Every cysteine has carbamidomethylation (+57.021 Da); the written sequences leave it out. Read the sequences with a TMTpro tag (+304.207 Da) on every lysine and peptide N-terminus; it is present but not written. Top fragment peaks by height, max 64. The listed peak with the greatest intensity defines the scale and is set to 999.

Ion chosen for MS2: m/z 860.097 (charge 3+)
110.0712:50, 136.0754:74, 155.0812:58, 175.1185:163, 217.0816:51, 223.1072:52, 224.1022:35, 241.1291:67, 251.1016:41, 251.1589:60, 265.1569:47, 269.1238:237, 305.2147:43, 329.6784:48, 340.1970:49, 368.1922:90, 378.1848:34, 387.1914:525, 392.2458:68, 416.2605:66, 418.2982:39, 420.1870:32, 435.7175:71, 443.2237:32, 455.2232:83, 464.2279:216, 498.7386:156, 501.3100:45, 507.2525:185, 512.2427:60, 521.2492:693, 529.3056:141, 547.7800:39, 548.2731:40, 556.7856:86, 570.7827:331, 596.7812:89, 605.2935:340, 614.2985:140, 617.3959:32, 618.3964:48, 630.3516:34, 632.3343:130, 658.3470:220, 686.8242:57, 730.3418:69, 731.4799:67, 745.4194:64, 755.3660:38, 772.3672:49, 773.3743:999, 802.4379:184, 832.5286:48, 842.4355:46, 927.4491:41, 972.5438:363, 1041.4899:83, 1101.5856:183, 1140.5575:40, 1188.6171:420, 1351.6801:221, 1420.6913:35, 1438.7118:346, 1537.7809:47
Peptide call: SHEDPGNVSYSEIGGLSEQIR (0.99)
PTMs: only the fixed ones | Monoisotopic mass: 2577.2632 Da | Matched intensity: 87% | Cleavages seen: 17 of 20 | Protein match: 26S proteasome regulatory subunit 10B (PSMC6, P62333) | Taxon: Homo sapiens | Precursor neutral mass: 2577.269 Da
Ions assigned:
- immonium H, 110.0712
- immonium Y, 136.0754
- internal PG, 155.0812
- y1, 175.1185
- internal SE, 217.0816
- internal SY-28, 223.1072
- internal SY, 251.1016
- b2^2, 265.1569
- internal PGN, 269.1238
- whole tag, 305.2147
- b3^2, 329.6784
- internal PGNV, 368.1922
- b4-18^2, 378.1848
- b4^2, 387.1914
- b1, 392.2458
- y3, 416.2605
- b5^2, 435.7175
- b6-18^2, 455.2232
- b6^2, 464.2279
- a2, 501.3100
- b7-18^2, 512.2427
- b7^2, 521.2492
- b2, 529.3056
- b8^2, 570.7827
- b9-18^2, 605.2935
- b9^2, 614.2985
- a3, 630.3516
- y5, 632.3343
- b3, 658.3470
- b10-18^2, 686.8242
- b11-18^2, 730.3418
- y6, 745.4194
- b4-18, 755.3660
- b4, 773.3743
- y7, 802.4379
- y8-17, 842.4355
- b6, 927.4491
- y9, 972.5438
- b7, 1041.4899
- y10, 1101.5856
- b8, 1140.5575
- y11, 1188.6171
- y12, 1351.6801
- y13-18, 1420.6913
- y13, 1438.7118
- y14, 1537.7809

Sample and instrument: The sample originates from Homo sapiens. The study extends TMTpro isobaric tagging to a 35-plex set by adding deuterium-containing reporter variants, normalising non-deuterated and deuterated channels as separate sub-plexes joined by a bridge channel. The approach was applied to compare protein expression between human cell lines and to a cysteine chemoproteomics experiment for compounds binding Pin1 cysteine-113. Recorded for this sample: material: cells. Digestion was done with trypsin. The data were collected using HCD fragmentation.